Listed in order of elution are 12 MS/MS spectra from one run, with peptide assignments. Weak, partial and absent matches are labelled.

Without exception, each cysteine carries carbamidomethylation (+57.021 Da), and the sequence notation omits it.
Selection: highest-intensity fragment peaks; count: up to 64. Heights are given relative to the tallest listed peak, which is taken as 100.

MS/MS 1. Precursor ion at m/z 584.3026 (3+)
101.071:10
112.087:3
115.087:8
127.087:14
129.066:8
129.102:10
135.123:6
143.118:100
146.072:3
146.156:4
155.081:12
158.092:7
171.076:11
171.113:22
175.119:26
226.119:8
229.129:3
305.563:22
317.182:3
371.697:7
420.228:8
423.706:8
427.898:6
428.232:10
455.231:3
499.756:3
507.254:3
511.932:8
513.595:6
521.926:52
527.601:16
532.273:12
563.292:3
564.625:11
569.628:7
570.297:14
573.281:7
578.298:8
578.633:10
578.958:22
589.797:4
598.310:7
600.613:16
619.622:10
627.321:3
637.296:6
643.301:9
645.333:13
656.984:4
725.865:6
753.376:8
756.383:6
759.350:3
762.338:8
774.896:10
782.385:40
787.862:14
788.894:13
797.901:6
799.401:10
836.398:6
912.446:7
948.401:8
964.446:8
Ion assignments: y1 +R (175.119); y7 (645.333); y8++ +P (371.697); y9 +G (799.401); y10 +P(+15.99) (912.446); y12++ +GR (563.292); y16+++ (527.601); b2 +GL (171.113); b8++ (420.228); b16++ (753.376); b17++ +A (788.894); y1-NH3 (158.092); y2-NH3 (229.129); y7-H2O (627.321); y9-NH3 (782.385); y15-NH3++ (725.865); a2 (143.118); precursor-H2O+++ (578.298); precursor-NH3+++ (578.633); internal-AG-CO (101.071); internal-GP-CO (127.087); internal-AG (129.066); internal-GP (155.081); internal-P(+15.99)G (171.076); Imm-R-NH3 (112.087)
Best match: GLP(+15.99)GERGRP(+15.99)GPP(+15.99)GTAGAR
How sure: 0.35

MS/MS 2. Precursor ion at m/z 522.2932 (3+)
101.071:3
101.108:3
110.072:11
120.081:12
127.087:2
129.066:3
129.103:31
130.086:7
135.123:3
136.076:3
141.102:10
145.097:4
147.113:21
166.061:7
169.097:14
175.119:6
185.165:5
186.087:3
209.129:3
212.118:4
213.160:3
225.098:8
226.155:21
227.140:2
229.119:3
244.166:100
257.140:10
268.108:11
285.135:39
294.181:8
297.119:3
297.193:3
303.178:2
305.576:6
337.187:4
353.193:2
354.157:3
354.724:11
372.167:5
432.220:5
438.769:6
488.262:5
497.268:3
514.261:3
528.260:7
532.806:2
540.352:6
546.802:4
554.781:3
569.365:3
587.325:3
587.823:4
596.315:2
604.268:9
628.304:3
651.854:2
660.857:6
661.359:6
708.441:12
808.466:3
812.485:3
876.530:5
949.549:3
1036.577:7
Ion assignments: y1 +K (147.113); y2 +P (244.166); b2 +FH (285.135); b3 +S (372.167); b8++ (497.268); b9++ +V (546.802); b11++ +LD (660.857); y1-H2O (129.103); y1-NH3 (130.086); y2-H2O (226.155); y2-NH3 (227.140); b3-H2O (354.157); b8-H2O++ (488.262); b11-H2O++ (651.854); a2 (257.140); internal-LV-CO (185.165); internal-LV (213.160); internal-HS (225.098); internal-LD (229.119); internal-SHK (353.193); Imm-K (101.108); Imm-H (110.072); Imm-F (120.081); b11++ 13C (661.359)
Best match: FHSHKDKLVLDPK via the M+1 peak
How sure: 0.99
Intensity explained: 61%
Protein: Osteopontin (Spp1, P10923)

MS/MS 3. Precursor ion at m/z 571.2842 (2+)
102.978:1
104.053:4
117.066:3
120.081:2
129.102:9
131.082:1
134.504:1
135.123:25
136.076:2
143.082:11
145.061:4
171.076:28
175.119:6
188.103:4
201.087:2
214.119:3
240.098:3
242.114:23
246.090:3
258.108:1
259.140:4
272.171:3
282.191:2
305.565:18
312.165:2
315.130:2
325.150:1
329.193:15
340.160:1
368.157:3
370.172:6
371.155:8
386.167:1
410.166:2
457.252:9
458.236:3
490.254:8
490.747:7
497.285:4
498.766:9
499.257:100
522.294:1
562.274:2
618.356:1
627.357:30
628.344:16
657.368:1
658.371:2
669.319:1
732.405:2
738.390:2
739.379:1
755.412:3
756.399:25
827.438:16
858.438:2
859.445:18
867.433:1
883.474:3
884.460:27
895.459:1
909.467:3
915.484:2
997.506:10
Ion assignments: y1 +R (175.119); y5 (618.356); y6 +N (732.405); y7 +Y (895.459); b2 +MN (246.090); Imm-M (104.053); Imm-Y (136.076)
Best match: MNYNKLSDR via the M+1 peak
How sure: 0.70

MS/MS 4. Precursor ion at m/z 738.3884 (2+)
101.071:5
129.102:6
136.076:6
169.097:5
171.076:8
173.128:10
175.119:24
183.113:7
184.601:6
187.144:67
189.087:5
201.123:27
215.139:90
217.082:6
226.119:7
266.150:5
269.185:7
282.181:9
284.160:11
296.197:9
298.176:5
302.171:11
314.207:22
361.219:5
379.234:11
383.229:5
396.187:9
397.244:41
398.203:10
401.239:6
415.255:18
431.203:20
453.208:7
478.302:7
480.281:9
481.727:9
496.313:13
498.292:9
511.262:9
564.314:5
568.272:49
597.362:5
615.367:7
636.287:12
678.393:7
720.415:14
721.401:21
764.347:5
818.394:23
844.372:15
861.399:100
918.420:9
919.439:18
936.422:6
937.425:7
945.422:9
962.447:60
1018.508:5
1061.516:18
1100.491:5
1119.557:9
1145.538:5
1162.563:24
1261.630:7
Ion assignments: y1 +R (175.119); y5 (636.287); y6 +Q (764.347); y7 +P (861.399); y7++ (431.203); y8 +T (962.447); y8++ (481.727); y9 +V (1061.516); y10 +T (1162.563); y11 +V (1261.630); b2 +TL (215.139); b3 +V (314.207); b4 +T (415.255); b6 +VT (615.367); y7-NH3 (844.372); y8-NH3 (945.422); y10-NH3 (1145.538); b3-H2O (296.197); b4-H2O (397.244); b5-H2O (496.313); b6-H2O (597.362); a2 (187.144); internal-VT-CO (173.128); internal-VT-H2O (183.113); internal-VT (201.123); internal-PQ (226.119); internal-TVT-H2O (284.160); internal-VTP (298.176); internal-TVT (302.171); internal-VTVT (401.239); Imm-Q (101.071)
Best match: TLVTVTPQGSCR(+0.98)R
How sure: 0.90
Intensity explained: 67%
Protein: Cartilage intermediate layer protein 2 (Cilp2, D3Z7H8)

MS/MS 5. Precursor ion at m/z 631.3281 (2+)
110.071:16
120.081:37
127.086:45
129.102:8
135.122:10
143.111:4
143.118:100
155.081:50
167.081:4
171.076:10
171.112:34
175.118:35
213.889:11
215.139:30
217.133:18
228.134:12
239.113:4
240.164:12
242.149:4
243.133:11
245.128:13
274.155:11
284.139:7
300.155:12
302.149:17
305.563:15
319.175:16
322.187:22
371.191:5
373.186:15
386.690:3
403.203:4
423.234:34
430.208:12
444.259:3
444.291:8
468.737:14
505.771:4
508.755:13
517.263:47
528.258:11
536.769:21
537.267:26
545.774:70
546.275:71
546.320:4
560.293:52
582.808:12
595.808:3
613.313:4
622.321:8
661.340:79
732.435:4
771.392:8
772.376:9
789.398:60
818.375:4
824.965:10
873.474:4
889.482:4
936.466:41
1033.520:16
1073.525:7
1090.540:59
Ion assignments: y1 +R (175.118); y2 +F (322.187); y3 +T (423.234); y4 +H (560.293); y5 +T (661.340); y6 +Q (789.398); y7 +F (936.466); y7++ (468.737); y8 +P (1033.520); y8++ (517.263); y9 +G (1090.540); y9++ (545.774); b2 +AV (171.112); b3 +G (228.134); y6-H2O (771.392); y6-NH3 (772.376); y6-NH3++ (386.690); y8-NH3++ (508.755); y9-H2O++ (536.769); a2 (143.118); internal-GP-CO (127.086); internal-GP (155.081); internal-PF-CO (217.133); internal-TH (239.113); internal-PF (245.128); internal-GPF (302.149); internal-PFQ (373.186); internal-GPFQ (430.208); Imm-H (110.071); Imm-F (120.081); y9-H2O++ 13C (537.267); y9++ 13C (546.275)
Best match: AVGPFQTHTFR via the M+1 peak
How sure: 0.99
Intensity explained: 80%
Protein: Proteoglycan 4 (Prg4, Q9JM99)

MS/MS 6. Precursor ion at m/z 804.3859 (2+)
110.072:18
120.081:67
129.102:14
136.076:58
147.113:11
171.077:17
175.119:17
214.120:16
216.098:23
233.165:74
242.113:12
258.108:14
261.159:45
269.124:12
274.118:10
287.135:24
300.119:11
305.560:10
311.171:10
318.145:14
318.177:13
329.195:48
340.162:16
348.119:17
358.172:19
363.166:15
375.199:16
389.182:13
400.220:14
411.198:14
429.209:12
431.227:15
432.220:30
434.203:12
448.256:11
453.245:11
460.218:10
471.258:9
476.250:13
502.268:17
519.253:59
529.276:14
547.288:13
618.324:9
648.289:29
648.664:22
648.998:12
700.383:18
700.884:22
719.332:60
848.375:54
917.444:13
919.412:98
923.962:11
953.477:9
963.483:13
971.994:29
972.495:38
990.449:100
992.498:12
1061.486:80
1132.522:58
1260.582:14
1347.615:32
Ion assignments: y1 +K (147.113); y4 +GGG (318.177); y5 +G (375.199); y6 +G (432.220); y7 +S (519.253); y8 +E (648.289); y9 +A (719.332); y10 +E (848.375); y11 +A (919.412); y12 +A (990.449); y13 +A (1061.486); y14 +A (1132.522); y16 +GA (1260.582); b2 +LF (261.159); b5 +SGA (476.250); b6 +A (547.288); b7 +A (618.324); b16 (1347.615); y1-H2O (129.102); y5-NH3 (358.172); b6-H2O (529.276); a2 (233.165); a5 (448.256); internal-AAA (214.120); internal-SGA (216.098); internal-SGAA (287.135); internal-FSGA (363.166); Imm-F (120.081)
Best match: LFSGAAAAAEAESGGGGGK
How sure: 0.99
Intensity explained: 62%
Protein: Myosin-1 (Myh1, Q5SX40)

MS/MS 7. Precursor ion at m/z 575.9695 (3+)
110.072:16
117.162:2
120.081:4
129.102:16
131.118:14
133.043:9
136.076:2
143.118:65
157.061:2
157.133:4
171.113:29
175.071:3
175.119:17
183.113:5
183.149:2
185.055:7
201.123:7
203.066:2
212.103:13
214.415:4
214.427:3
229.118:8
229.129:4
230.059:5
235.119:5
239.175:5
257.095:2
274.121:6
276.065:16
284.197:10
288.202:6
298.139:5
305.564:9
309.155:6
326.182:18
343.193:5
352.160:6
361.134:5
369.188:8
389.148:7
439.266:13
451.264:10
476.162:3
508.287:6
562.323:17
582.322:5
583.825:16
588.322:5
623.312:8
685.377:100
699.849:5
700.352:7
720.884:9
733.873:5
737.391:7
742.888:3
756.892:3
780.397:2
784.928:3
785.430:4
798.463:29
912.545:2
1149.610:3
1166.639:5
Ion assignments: y1 +R (175.119); y2 +L (288.202); y3 +Y (451.264); y4 +H (588.322); y5 +P (685.377); y5++ (343.193); y6 +L (798.463); y9 +PN(+0.98)R (1166.639); y9++ (583.825); b2 +GL (171.113); b3 +L (284.197); y9-NH3 (1149.610); a2 (143.118); internal-PH (235.119); internal-LC (274.121); internal-CD (276.065); internal-PN(+0.98)R (369.188); internal-LCD (389.148); Imm-H (110.072); Imm-C(cam) (133.043); Imm-Y (136.076)
Best match: GLLCDPN(+0.98)RLPHYLR via the M+1 peak
How sure: 0.90
Intensity explained: 58%
Protein: Melanotransferrin (Meltf, Q9R0R1)

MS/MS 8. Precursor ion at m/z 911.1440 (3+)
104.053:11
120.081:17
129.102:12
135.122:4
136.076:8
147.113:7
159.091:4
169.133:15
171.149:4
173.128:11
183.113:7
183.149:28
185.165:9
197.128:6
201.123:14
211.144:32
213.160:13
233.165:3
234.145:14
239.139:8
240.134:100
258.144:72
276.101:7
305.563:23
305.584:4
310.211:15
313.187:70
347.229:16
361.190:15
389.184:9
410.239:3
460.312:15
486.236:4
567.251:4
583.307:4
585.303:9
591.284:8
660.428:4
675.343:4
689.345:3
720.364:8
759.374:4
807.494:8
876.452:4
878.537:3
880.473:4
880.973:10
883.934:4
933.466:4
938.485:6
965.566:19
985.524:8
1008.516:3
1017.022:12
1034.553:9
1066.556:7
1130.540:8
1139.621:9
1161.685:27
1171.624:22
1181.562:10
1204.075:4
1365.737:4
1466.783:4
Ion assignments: y1 +K (147.113); y2 +S (234.145); y3 +L (347.229); y4 +I (460.312); y6 +TV (660.428); y7 +F (807.494); y8 +A (878.537); y9 +S (965.566); y11 +PV (1161.685); y13 +GM(+15.99) (1365.737); y14 +T (1466.783); y17++ +HGV (880.473); y20++ +SAN(+0.98) (1017.022); y21++ +V (1066.556); y23++ +PL (1171.624); b2 +LS (201.123); b3 +G (258.144); b4 +M (389.184); b5 +P (486.236); y1-H2O (129.102); y20-NH3++ (1008.516); y21-CH4SO++ (1034.553); y23-CH4SO++ (1139.621); b2-H2O (183.113); b3-H2O (240.134); a2 (173.128); a4 (361.190); internal-PV-CO (169.133); internal-PL-CO (183.149); internal-LV-CO (185.165); internal-PV (197.128); internal-PL (211.144); internal-LV (213.160); internal-SGM (276.101); internal-PLV (310.211); internal-PLVSAN(+0.98) (583.307); Imm-M (104.053); Imm-F (120.081); y17++ 13C (880.973)
Best match: LSGMPLVSAN(+0.98)HGVTGM(+15.99)PVSAFTVILSK via the M+1 peak
How sure: 0.90
Intensity explained: 73%
Protein: Collagen alpha-1(X) chain (Col10a1, Q05306)

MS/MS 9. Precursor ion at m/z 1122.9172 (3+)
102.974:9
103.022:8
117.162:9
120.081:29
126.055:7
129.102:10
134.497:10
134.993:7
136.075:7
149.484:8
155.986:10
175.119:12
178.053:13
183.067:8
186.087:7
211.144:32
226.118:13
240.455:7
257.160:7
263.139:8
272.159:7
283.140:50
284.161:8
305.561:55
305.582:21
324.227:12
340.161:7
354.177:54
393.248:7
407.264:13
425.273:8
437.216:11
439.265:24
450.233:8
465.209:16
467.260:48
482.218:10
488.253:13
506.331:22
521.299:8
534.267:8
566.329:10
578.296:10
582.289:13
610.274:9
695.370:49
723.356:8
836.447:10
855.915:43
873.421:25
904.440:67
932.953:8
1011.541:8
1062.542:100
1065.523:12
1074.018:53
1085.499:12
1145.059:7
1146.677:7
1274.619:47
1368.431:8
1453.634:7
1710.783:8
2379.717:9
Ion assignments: y1 +R (175.119); y3 +FC (482.218); y4 +Q (610.274); y5 +L (723.356); y6 +L (836.447); y8 +PE (1062.542); y10 +PD (1274.619); y15++ (855.915); y16++ +P (904.440); y17++ +G (932.953); y20++ +PGQ (1074.018); b6 (582.289); b7 +I (695.370); internal-GQ (186.087); internal-IP (211.144); internal-QP (226.118); internal-PGQ (283.140); internal-IPL (324.227); internal-PGQG (340.161); internal-PGQA (354.177); internal-PLIT (425.273); internal-PGQGP (437.216); internal-PGQAI (467.260); internal-PGQGPP (534.267); Imm-F (120.081)
Best match: VEPGQAIPLITVPGQGPPPGGQPDPELLQFCR via the M+2 peak
How sure: 0.90
Intensity explained: 61%
Protein: Chondroitin sulfate proteoglycan 4 (Cspg4, Q8VHY0)

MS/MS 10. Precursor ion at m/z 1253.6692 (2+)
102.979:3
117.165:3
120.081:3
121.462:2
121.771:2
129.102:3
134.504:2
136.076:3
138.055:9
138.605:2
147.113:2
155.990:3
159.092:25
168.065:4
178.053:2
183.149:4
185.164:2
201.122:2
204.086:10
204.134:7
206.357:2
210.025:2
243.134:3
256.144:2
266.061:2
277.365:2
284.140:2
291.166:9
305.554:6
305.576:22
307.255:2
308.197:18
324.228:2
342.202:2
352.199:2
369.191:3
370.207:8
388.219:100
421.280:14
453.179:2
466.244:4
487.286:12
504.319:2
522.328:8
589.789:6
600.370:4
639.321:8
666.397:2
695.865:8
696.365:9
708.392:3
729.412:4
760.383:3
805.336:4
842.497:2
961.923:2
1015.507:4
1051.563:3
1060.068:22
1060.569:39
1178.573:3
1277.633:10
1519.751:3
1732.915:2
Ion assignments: y1 +K (147.113); y2 +G (204.134); y3 +S (291.166); y4 +P (388.219); y5 +V (487.286); y6 +L (600.370); y7 +E (729.412); y8 +L (842.497); y20++ (1060.068); b2 +LS (201.122); y1-H2O (129.102); y4-H2O (370.207); y20-NH3++ (1051.563); b3-H2O (369.191); b4-H2O (466.244); internal-LE (243.134); internal-WP-CO (256.144); internal-WP (284.140); internal-PPL (308.197); internal-PLL (324.228); internal-VLE (342.202); internal-PPLL (421.280); internal-PPLLT (522.328); Imm-Y (136.076); Imm-W (159.092); y20++ 13C (1060.569)
Best match: LSWPPLLTADSGYYVLELVPSGK via the M+1 peak
How sure: 0.90
Intensity explained: 65%
Protein: von Willebrand factor A domain-containing protein 1 (Vwa1, Q8R2Z5)

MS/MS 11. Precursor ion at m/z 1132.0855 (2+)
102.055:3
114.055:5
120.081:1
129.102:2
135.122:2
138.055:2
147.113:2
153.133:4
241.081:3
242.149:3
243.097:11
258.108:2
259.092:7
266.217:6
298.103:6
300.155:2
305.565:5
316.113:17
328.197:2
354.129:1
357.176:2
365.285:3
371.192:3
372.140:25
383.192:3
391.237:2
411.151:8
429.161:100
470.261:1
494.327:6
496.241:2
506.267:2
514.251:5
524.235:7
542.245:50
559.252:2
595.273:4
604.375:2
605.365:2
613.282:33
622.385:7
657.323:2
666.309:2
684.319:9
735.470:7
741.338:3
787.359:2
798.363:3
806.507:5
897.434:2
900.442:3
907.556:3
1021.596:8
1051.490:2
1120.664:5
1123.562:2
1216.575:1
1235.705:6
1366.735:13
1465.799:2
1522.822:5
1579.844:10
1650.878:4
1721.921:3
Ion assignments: y1 +K (147.113); y3 +MI (391.237); y4 +D (506.267); b5 (559.252); b7 +EV (787.359); b8 +I (900.442); b11 +SQT (1216.575); y1-H2O (129.102); precursor-NH3++ (1123.562); Imm-E (102.055)
Best match: SRDAEEVISQTIDTIVDMIK
How sure: 0.60

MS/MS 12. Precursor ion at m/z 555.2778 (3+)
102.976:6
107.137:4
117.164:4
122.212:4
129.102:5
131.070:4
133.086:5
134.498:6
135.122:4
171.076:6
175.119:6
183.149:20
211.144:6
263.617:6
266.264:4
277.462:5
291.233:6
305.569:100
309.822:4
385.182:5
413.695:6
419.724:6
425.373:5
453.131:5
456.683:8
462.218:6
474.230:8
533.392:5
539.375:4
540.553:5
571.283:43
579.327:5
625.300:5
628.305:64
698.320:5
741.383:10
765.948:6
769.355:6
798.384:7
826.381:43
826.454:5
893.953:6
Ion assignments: y1 +R (175.119); y4 +P(+15.99)GE (474.230); y5 +P (571.283); y6 +G (628.305); y7 +I (741.383); y8++ +P (419.724); b8 (698.320); b9 +A (769.355); b9++ (385.182); b10 +G (826.381); b10++ (413.695); b11++ +P (462.218); a10 (798.384); internal-P(+15.99)G (171.076); internal-PI-CO (183.149); internal-PI (211.144)
Best match: GARGEP(+15.99)GGAGPIGPP(+15.99)GER
How sure: 0.30

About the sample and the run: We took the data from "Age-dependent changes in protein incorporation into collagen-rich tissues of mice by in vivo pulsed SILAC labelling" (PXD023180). The sample is from Mus musculus. Sample details: treatment: pulsed SILAC heavy lysine diet. Digestion: trypsin. Fragmentation mode: HCD.